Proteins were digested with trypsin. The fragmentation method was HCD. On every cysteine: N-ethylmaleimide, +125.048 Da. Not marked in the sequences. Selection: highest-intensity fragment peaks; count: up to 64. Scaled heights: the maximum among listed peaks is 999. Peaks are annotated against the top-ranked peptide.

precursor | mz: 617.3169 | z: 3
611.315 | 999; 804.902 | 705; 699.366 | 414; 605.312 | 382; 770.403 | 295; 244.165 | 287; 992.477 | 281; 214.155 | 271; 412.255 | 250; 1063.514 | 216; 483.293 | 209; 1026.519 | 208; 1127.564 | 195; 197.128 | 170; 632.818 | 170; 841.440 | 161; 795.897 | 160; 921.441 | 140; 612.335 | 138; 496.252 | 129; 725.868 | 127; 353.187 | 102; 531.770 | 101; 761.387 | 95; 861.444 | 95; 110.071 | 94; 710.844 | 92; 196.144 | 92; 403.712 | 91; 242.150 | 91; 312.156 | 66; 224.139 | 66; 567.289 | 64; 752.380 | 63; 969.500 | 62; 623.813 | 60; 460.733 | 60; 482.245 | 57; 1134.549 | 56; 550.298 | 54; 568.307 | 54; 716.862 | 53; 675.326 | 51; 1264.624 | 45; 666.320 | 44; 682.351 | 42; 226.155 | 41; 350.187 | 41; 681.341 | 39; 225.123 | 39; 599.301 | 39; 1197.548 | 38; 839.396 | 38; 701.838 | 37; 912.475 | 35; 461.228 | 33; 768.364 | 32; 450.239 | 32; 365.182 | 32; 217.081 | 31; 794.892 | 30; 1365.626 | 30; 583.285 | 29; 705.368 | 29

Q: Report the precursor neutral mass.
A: Mass (neutral) 1848.929 Da, computed as (m/z − 1.00728) × 3.

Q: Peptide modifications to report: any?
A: Negative.

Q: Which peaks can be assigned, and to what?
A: 110.071 [immonium H], 214.155 [a2], 217.081 [internal SE], 224.139 [b2-H2O], 225.123 [b2-NH3], 226.155 [y2-H2O], 242.150 [b2], 244.165 [y2], 312.156 [b3-NH3], 350.187 [y7(2+)], 353.187 [b7-H2O(2+)], 403.712 [b8-H2O(2+)], 412.255 [y4], 460.733 [b10-H2O(2+)], 461.228 [b10-NH3(2+)], 483.293 [y5], 496.252 [b11-H2O(2+)], 531.770 [b12-H2O(2+)], 567.289 [b13-H2O(2+)], 568.307 [b6-H2O], 611.315 [parent-H2O(3+)], 612.335 [y6], 623.813 [y14-H2O(2+)], 632.818 [y14(2+)], 675.326 [b15-H2O(2+)], 682.351 [y15(2+)], 699.366 [y7], 705.368 [b7-H2O], 710.844 [b16-H2O(2+)], 716.862 [y16-H2O(2+)], 725.868 [y16(2+)], 761.387 [y17(2+)], 770.403 [y8], 794.892 [b18-H2O(2+)], 795.897 [y18-H2O(2+)], 804.902 [y18(2+)], 841.440 [y9], 861.444 [y19(2+)], 912.475 [y10], 921.441 [b10-NH3], 969.500 [y11], 992.477 [b11-NH3], 1026.519 [y12], 1063.514 [b12-NH3], 1127.564 [y13], 1134.549 [b13-NH3], 1264.624 [y14]

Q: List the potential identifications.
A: QLSASVHTGGAAASEAPAPK
Confidence in the match: 0.99

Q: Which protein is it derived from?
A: CRAL-TRIO domain-containing protein (B0I71DRAFT_136838, A0A1D8NBL2, Yarrowia lipolytica), residues 42 to 61.

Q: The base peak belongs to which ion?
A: m/z: 611.315 | Ion: parent-H2O(3+) | Description: the whole peptide after loss of water